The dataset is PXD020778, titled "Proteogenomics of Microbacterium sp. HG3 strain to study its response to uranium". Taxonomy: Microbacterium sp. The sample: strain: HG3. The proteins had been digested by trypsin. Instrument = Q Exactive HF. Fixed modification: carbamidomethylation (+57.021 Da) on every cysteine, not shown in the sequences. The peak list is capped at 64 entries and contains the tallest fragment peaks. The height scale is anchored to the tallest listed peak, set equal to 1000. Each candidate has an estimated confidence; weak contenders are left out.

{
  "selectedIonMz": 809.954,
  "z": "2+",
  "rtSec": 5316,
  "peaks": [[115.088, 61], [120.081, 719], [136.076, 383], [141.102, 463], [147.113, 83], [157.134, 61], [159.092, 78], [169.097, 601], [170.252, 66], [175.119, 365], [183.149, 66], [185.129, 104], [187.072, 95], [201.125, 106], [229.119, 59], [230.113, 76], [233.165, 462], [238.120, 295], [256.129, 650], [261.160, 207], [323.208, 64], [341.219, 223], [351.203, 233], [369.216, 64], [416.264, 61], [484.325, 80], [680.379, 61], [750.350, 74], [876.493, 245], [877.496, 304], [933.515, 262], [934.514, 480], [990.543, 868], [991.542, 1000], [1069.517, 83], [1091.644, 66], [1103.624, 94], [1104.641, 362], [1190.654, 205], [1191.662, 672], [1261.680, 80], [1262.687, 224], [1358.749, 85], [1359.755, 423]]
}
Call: IFPASLGGPSYLGALR (confidence 99%)
Monoisotopic mass: 1617.8879 Da
Bond coverage: 9 of 15
Measured neutral mass: 1617.893 Da
Residues whose order the peaks leave open: I1-F2, P9-L12, G13-L15
Ion assignments: 175.12 y1 +R; 416.26 y4 +GAL; 876.49 y8; 933.52 y9 +G; 990.54 y10 +G; 1103.62 y11 +L; 1190.65 y12 +S; 1261.68 y13 +A; 1358.75 y14 +P; 261.16 b2 +IF; 233.17 a2; 238.12 internal-PAS-H2O; 256.13 internal-PAS; 369.22 internal-PASL; 120.08 F immonium; 136.08 Y immonium; 991.54 y10+i